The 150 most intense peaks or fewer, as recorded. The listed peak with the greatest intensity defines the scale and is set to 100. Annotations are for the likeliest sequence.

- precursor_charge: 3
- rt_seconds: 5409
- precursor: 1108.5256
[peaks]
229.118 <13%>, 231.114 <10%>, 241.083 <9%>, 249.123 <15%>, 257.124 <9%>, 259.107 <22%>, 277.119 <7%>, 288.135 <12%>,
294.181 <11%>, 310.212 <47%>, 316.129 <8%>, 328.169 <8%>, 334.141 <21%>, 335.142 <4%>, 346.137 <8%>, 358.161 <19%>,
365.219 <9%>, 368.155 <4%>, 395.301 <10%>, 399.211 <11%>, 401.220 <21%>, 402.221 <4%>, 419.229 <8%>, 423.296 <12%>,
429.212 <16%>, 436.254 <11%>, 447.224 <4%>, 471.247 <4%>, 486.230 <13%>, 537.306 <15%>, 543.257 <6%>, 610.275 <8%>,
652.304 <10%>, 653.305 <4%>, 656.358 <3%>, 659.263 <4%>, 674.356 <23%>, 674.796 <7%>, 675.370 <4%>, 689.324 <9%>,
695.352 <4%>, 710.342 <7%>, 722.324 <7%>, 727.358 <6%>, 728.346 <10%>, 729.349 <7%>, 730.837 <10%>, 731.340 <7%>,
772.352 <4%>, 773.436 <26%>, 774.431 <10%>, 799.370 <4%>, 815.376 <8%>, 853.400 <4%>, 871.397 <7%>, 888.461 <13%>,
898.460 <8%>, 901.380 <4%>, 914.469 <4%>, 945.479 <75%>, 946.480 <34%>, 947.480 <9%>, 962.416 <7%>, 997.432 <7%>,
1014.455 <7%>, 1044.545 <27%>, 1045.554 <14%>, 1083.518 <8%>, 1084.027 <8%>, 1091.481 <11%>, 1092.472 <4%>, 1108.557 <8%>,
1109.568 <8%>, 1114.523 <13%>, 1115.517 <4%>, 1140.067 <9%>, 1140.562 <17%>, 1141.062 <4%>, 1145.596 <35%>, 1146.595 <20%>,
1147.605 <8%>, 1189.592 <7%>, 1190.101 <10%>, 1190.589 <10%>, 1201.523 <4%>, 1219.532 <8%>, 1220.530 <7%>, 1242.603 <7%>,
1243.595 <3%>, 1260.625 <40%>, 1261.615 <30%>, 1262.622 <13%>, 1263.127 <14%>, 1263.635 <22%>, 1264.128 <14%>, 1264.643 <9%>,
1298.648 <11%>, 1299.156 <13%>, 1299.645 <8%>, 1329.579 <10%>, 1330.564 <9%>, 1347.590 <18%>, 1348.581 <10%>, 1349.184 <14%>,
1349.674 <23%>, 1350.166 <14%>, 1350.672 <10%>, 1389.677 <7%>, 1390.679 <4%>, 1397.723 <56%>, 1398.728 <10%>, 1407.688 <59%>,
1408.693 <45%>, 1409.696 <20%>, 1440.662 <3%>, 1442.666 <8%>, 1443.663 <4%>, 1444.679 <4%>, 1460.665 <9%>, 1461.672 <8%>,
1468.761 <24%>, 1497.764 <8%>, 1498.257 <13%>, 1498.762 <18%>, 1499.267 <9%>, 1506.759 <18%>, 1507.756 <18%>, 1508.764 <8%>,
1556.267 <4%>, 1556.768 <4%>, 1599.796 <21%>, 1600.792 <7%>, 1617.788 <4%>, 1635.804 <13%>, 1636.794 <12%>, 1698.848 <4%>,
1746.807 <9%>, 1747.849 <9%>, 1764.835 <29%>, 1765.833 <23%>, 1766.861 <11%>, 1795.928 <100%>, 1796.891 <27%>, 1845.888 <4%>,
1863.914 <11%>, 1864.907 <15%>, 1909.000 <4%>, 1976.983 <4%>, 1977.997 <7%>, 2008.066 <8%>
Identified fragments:
- internal VE, 229.12
- a2, 249.12
- internal QQ, 257.12
- b2-H2O, 259.11
- b2, 277.12
- y2, 294.18
- b3-H2O, 316.13
- b3, 334.14
- b3 isotope, 335.14
- internal VEE, 358.16
- y3, 365.22
- y4-NH3, 419.23
- b4-H2O, 429.21
- y4, 436.25
- b4, 447.22
- internal LVEE, 471.25
- b5-H2O, 486.23
- y5, 537.31
- b6-H2O, 543.26
- y6-H2O, 656.36
- y6, 674.36
- b7, 689.32
- y13-H2O++, 695.35
- b8-H2O, 728.35
- b8-H2O isotope, 729.35
- y7, 773.44
- b9-H2O, 815.38
- y8, 888.46
- y9, 945.48
- y9 isotope, 946.48
- y9 2nd isotope, 947.48
- b10, 962.42
- y10, 1044.55
- y10 isotope, 1045.55
- b11, 1091.48
- y11, 1145.60
- y11 isotope, 1146.60
- y11 2nd isotope, 1147.61
- b12-H2O, 1201.52
- b12, 1219.53
- b12 isotope, 1220.53
- y12-H2O, 1242.60
- y12, 1260.63
- b13-H2O, 1329.58
- b13-NH3, 1330.56
- b13, 1347.59
- y13-H2O, 1389.68
- y13-H2O isotope, 1390.68
- y13, 1407.69
- y13 isotope, 1408.69
- y13 2nd isotope, 1409.70
- b14-H2O, 1442.67
- b14-H2O isotope, 1443.66
- b14, 1460.67
- b14 isotope, 1461.67
- y14, 1506.76
- y14 isotope, 1507.76
- y14 2nd isotope, 1508.76
- y15-H2O, 1617.79
- y15, 1635.80
- y15 isotope, 1636.79
- y16, 1764.84
- y16 isotope, 1765.83
- y17-H2O, 1845.89
- y17, 1863.91
- y17 isotope, 1864.91
- y18, 1976.98
- y18 isotope, 1978.00
Sequences that fit:
1. EFGLGGQGSEEQQLVEEVFDTVGDVHTAAFK, probability 0.99
PTMs: none
Elemental formula: C146H219N37O52
Mass error: -2.4 ppm
Share of listed intensity explained: 51%
Backbone bonds with an ion: 24 of 30
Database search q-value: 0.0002
Source protein: GST N-terminal domain-containing protein (DPMN_005030, A0A9D4MRC7)
Residues: 78-108
Protein's organism: Dreissena polymorpha

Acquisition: Material from Dreissena polymorpha was analysed. The protein sample was treated with trypsin for digestion. The experiment used Q Exactive HF as its mass spectrometer.